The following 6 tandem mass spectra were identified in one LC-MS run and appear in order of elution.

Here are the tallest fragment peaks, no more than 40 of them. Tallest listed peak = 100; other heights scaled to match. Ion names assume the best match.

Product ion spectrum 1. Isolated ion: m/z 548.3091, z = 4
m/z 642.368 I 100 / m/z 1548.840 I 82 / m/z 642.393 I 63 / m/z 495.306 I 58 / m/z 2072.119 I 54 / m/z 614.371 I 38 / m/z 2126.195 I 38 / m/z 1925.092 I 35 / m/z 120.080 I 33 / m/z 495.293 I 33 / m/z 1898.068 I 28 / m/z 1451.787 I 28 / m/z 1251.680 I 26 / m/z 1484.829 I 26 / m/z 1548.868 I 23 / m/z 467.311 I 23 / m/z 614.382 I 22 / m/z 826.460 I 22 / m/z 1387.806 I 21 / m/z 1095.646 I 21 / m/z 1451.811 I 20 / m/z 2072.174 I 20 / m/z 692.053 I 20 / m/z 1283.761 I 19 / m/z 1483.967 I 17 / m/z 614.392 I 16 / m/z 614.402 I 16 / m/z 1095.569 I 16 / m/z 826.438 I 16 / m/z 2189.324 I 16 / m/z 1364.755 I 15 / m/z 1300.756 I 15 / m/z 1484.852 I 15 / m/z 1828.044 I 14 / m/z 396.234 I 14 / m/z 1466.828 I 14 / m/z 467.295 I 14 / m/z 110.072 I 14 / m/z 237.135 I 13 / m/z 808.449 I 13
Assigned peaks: 1095.569 = y9, 1251.680 = y11 +VG, 1364.755 = y12 +I, 1451.787 = y13 +S, 1548.840 = y14 +P, 396.234 = b4, 495.306 = b5 +V, 642.368 = b6 +F, 826.460 = b8 +PS, 1095.646 = b11 +IVG, 1300.756 = y12-CH4SO, 1387.806 = y13-CH4SO, 1484.852 = y14-CH4SO, 808.449 = b8-H2O, 467.311 = a5, 614.371 = a6, 110.072 = H immonium, 120.080 = F immonium
Possible sequences:
* APRAVFPSIVGRPRHQGVM(ox)V [probable, 90%]
Molecular formula: C97H160N32O24S

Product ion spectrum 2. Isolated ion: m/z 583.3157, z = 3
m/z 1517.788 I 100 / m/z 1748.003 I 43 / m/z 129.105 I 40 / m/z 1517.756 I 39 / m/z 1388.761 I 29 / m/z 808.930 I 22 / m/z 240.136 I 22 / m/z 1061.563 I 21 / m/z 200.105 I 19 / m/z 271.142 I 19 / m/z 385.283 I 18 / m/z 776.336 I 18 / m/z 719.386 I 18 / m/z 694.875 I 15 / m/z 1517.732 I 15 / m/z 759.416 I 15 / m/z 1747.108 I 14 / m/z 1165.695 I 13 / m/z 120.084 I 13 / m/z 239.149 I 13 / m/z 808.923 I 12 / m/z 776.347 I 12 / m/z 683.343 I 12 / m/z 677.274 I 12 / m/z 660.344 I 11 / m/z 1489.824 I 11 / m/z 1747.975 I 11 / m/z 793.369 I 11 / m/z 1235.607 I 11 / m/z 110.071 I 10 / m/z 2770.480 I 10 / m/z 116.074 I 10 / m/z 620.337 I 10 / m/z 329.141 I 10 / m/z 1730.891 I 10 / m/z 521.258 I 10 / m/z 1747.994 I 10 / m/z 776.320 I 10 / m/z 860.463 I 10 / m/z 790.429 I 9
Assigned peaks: 200.105 = b2 +AQ, 271.142 = b3 +A, 1388.761 = b14, 694.875 = b14^2+, 1517.788 = b15 +E, 759.416 = b15^2+, 808.930 = b16^2+ +V, 660.344 = b8-H2O, 1747.975 = precursor, 110.071 = H immonium
Possible sequences:
* AQAAAAGHRLLAEQEVL [probable, 90%]
Molecular formula: C75H126N24O24

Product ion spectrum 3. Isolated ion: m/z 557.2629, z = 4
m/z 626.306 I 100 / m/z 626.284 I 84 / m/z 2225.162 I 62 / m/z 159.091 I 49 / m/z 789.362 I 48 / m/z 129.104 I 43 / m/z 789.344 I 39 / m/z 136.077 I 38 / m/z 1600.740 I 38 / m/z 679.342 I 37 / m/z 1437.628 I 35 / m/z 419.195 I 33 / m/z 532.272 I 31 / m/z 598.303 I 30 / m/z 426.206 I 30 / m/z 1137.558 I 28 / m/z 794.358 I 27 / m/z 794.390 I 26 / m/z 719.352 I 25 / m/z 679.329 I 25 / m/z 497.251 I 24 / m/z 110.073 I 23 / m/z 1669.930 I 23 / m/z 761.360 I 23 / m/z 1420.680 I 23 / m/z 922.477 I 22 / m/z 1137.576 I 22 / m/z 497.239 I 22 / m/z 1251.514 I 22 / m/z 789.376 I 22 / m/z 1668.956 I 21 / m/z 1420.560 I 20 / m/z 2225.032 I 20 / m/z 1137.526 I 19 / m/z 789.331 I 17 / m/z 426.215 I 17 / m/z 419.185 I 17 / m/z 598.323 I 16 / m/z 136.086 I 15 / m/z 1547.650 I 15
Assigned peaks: 419.185 = y3 +EDR, 532.272 = y4 +L, 679.342 = y5 +F, 794.358 = y6 +D, 922.477 = y7 +K, 1137.558 = y9 +SQ, 626.306 = y10^2+ +N, 1437.628 = y11 +W, 719.352 = y11^2+, 1600.740 = y12 +Y, 426.206 = b4, 497.251 = b5 +A, 626.284 = b6 +E, 789.344 = b7 +Y, 1547.650 = b13, 1420.680 = y11-NH3, 761.360 = a7, 136.077 = Y immonium, 159.091 = W immonium
Possible sequences:
* GRPDAEYWNSQKDFLEDR [secure, 99%]
Molecular formula: C97H140N28O33

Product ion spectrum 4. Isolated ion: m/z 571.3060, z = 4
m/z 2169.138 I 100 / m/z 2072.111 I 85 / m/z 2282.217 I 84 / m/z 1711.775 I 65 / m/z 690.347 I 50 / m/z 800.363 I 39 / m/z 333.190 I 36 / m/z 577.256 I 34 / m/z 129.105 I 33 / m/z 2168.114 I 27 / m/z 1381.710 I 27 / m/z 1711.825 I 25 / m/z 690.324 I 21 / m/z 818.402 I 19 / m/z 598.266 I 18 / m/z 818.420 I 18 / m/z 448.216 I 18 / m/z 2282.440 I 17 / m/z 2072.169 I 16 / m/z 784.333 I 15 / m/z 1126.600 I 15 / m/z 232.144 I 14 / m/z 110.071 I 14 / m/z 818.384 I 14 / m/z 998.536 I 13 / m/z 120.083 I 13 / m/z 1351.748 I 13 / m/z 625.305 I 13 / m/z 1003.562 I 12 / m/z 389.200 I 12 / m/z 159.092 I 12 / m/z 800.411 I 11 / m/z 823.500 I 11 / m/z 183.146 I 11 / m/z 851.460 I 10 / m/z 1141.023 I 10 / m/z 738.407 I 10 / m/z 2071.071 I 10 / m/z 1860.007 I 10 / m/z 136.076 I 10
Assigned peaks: 333.190 = y3 +GRT, 448.216 = y4 +D, 577.256 = y5 +E, 690.347 = y6 +L, 818.402 = y7 +Q, 1860.007 = y16, 2072.111 = y18 +PD, 2169.138 = y19 +P, 818.420 = b7-NH3, 183.146 = a2, 2282.217 = precursor, 625.305 = PDQQR internal, 120.083 = F immonium
Possible sequences:
* IPPDQQRLIFAGKQLEDGRT [probable, 90%]
Molecular formula: C100H164N30O31

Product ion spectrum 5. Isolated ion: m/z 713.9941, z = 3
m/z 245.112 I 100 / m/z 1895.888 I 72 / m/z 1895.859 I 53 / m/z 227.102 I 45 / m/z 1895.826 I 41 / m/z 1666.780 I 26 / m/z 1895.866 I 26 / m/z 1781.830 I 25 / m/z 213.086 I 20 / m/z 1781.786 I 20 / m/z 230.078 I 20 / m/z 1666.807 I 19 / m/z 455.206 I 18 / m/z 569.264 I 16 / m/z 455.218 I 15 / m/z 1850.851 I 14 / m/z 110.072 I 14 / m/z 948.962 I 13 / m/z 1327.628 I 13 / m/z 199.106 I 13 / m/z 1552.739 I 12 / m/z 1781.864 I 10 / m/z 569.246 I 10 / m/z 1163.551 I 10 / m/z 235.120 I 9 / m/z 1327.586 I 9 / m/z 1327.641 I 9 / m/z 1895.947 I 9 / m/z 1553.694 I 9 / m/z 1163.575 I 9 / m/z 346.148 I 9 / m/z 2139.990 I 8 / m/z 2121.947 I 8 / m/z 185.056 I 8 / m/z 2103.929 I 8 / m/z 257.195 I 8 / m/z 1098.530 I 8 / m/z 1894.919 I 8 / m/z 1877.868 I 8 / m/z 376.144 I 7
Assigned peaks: 245.112 = y2 +PE, 230.078 = b2 +DN, 1327.586 = b11, 1553.694 = b13 +PE, 1666.780 = b14 +I, 1781.830 = b15 +D, 1895.859 = b16 +N, 227.102 = y2-H2O, 569.264 = y5-H2O, 1877.868 = b16-H2O, 213.086 = PD internal, 235.120 = HP internal, 376.144 = PDY internal, 455.218 = PEID internal, 569.246 = PEIDN internal, 110.072 = H immonium
Possible sequences:
* DNPDYKGTWIHPEIDNPE [probable, 90%]
Molecular formula: C95H134N24O33

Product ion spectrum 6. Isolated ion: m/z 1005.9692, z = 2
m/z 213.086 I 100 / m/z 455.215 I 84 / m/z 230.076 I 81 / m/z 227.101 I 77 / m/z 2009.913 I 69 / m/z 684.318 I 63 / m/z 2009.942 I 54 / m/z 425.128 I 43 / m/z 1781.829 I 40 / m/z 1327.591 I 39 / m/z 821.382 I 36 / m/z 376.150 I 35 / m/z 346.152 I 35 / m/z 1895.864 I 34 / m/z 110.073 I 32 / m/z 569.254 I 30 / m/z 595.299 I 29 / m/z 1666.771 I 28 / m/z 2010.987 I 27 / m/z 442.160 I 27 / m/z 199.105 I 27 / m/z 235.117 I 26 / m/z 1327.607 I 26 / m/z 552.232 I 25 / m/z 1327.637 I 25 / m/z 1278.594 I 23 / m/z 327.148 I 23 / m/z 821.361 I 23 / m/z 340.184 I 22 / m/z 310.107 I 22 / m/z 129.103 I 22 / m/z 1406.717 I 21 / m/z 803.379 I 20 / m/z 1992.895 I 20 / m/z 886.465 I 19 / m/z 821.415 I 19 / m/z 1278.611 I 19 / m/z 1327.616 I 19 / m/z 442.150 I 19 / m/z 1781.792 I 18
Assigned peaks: 684.318 = y6, 821.382 = y7 +H, 1278.611 = y11, 1406.717 = y12 +K, 230.076 = b2 +DN, 442.160 = b4 +PD, 1327.607 = b11, 1666.771 = b14 +PEI, 1781.829 = b15 +D, 1895.864 = b16 +N, 213.086 = y2-NH3, 569.254 = y5-H2O, 803.379 = y7-H2O, 310.107 = b3-NH3, 425.128 = b4-NH3, 199.105 = PE-CO internal, 227.101 = PE internal, 235.117 = HP internal, 340.184 = PEI internal, 376.150 = PDY internal, 455.215 = PEID internal, 110.073 = H immonium
Possible sequences:
* DNPDYKGTWIHPEIDNP [secure, 99%]
Molecular formula: C90H127N23O30

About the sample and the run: The sample comes from Homo sapiens. Experimental condition: run type: fraction series; strain: IHW09100; material: HLA-homozygous B lymphoblastoid cells; medium: RPMI with 15% fetal bovine serum and sodium pyruvate; extract: HLA-DQ-bound peptides (SPVL3 antibody affinity eluate); fraction: RP-HPLC fraction 21. Which protease was used? None; the peptides were measured undigested. Instrument for these spectra: TripleTOF 5600.